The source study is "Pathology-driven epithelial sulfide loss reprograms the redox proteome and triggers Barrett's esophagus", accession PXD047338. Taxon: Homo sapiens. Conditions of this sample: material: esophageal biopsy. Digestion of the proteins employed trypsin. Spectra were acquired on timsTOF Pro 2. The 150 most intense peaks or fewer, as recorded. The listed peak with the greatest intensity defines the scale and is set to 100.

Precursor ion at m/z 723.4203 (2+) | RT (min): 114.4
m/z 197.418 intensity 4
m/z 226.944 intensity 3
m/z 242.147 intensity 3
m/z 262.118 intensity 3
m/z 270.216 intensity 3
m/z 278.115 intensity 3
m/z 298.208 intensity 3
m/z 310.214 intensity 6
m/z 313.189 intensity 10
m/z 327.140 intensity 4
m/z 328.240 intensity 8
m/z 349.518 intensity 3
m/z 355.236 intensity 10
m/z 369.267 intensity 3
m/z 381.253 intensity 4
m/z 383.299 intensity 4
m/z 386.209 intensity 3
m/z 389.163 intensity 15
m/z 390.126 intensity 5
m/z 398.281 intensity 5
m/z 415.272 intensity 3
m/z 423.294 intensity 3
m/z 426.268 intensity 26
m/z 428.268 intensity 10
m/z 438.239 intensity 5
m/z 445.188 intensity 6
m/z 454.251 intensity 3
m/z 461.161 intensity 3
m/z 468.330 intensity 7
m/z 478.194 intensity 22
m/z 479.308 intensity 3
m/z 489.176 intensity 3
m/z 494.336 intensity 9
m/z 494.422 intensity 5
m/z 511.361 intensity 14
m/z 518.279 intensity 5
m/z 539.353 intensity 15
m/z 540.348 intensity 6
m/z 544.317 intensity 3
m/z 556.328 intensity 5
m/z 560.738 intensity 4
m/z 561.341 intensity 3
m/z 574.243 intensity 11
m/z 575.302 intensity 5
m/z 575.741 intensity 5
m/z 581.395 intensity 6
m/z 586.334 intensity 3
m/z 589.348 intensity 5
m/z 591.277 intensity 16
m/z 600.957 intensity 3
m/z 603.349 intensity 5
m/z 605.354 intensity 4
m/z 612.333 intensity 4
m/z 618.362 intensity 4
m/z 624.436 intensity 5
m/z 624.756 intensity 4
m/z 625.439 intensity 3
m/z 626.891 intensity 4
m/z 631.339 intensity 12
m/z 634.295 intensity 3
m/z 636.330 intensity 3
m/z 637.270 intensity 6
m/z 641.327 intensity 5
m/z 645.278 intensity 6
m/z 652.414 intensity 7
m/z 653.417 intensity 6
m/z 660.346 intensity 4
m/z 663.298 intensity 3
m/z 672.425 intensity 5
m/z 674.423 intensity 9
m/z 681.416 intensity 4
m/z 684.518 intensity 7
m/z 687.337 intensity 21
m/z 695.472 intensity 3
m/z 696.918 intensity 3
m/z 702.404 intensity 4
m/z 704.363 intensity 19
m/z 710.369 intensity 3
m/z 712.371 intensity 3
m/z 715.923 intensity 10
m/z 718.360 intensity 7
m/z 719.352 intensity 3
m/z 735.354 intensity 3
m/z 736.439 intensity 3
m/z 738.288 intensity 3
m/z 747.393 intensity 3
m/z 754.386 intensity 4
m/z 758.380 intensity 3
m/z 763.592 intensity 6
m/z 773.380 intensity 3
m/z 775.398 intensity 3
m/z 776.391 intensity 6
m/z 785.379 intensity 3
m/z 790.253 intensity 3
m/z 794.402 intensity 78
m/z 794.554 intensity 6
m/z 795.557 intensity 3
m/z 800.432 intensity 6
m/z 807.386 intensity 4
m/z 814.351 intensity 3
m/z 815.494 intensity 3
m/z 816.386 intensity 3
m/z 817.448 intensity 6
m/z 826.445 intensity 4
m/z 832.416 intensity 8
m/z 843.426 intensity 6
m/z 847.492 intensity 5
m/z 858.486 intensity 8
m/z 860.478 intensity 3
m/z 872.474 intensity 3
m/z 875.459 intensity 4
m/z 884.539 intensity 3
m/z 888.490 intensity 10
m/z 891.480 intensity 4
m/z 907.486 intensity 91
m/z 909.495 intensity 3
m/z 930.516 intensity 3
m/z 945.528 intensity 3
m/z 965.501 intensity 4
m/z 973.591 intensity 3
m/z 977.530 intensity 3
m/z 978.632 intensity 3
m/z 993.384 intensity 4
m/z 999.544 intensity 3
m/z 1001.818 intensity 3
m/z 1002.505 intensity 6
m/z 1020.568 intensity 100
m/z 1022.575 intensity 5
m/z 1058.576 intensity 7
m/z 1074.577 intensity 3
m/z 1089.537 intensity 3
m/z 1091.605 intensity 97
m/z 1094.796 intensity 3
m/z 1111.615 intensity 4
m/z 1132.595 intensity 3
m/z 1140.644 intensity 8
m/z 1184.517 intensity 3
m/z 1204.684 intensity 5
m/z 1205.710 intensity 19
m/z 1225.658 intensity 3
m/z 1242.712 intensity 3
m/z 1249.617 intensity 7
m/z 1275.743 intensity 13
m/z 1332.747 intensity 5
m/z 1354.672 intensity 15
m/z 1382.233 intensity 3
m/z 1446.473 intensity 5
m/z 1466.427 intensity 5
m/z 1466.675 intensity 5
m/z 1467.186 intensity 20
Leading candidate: LGALALIYNEALKG
Confidence: near certain, 99%
Mods: none | Molecular formula: C67H112N16O19 | Mass error: -2.0 ppm | Matched intensity: 44% | Cleavages seen: 10 of 13 | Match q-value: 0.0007 | From protein: Protein S100-A6 (S100A6, P06703) | Protein positions: 77-90 | Observed mass: 1444.826 Da | Specificity: one end was not made by the enzyme
Peak assignments:
631.339 → y6+
794.402 → y7+
907.486 → y8+
454.251 → y8++
1020.568 → y9+
1091.605 → y10+
1204.684 → y11+
1275.743 → y12+
1332.747 → y13+
242.147 → b3+
355.236 → b4+
426.268 → b5+
539.353 → b6+
815.494 → b8+
1058.576 → b10+
1242.712 → b12+
776.391 → y7-H2O+
1074.577 → y10-NH3+
1111.615 → b11-H2O+
511.361 → a6+
278.115 → int YN
478.194 → int YNEA